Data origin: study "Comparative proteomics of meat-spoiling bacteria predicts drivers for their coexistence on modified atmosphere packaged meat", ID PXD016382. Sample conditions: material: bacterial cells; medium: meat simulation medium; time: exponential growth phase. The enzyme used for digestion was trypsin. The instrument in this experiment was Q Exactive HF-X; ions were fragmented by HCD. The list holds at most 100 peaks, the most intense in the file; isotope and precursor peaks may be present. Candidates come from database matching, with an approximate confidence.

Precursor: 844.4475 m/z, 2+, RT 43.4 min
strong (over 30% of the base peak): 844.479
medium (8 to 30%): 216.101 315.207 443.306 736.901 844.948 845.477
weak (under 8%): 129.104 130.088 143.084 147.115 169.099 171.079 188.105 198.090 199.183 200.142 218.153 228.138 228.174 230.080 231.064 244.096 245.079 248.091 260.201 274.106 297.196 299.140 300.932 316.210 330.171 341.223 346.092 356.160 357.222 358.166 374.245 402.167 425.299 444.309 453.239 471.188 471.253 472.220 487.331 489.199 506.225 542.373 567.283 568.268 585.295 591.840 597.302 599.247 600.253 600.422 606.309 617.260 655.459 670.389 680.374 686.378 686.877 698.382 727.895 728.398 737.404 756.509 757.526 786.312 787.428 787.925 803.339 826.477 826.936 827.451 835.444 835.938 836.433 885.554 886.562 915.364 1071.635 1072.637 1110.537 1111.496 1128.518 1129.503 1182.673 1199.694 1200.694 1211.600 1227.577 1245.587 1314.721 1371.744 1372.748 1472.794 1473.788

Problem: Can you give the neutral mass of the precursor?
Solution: First m/z − 1.00728, then × 2: 1686.880 Da.

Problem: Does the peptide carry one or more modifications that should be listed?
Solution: No, there is none to report.

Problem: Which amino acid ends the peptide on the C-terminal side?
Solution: Lysine, K.

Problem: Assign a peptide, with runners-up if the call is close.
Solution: NTTGDQWETLVKPAK (confidence 0.99)

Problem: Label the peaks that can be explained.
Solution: 129.104 is y1-H2O+, 130.088 is y1-NH3+, 147.115 is y1+, 169.099 is int PA, 188.105 is a2+, 198.090 is b2-H2O+, 200.142 is y2-H2O+, 216.101 is b2+, 218.153 is y2+, 228.174 is int VK, 244.096 is int DQ, 274.106 is int TGD, 297.196 is y3-H2O+, 299.140 is b3-H2O+, 315.207 is y3+, 316.210 is y3+ isotope, 356.160 is b4-H2O+, 402.167 is int TGDQ, 443.306 is y4+, 444.309 is y4+ isotope, 471.188 is b5-H2O+, 489.199 is b5+, 542.373 is y5+, 591.840 is y10-NH3++, 599.247 is b6-H2O+, 617.260 is b6+, 655.459 is y6+, 686.378 is y12++, 686.877 is y12++ isotope, 727.895 is y13-H2O++, 728.398 is y13-H2O++ isotope, 736.901 is y13++, 737.404 is y13++ isotope, 756.509 is y7+, 786.312 is b7-NH3+, 787.428 is y14++, 787.925 is y14++ isotope, 803.339 is b7+, 835.444 is p-H2O++, 835.938 is p-NH3++, 836.433 is p-NH3++ isotope, 885.554 is y8+, 886.562 is y8+ isotope, 915.364 is b8-NH3+, 1071.635 is y9+, 1072.637 is y9+ isotope, 1128.518 is b10-H2O+, 1129.503 is b10-NH3+, 1182.673 is y10-NH3+, 1199.694 is y10+, 1200.694 is y10+ isotope, 1227.577 is b11-H2O+, 1245.587 is b11+, 1314.721 is y11+, 1371.744 is y12+, 1372.748 is y12+ isotope, 1472.794 is y13+, 1473.788 is y13+ isotope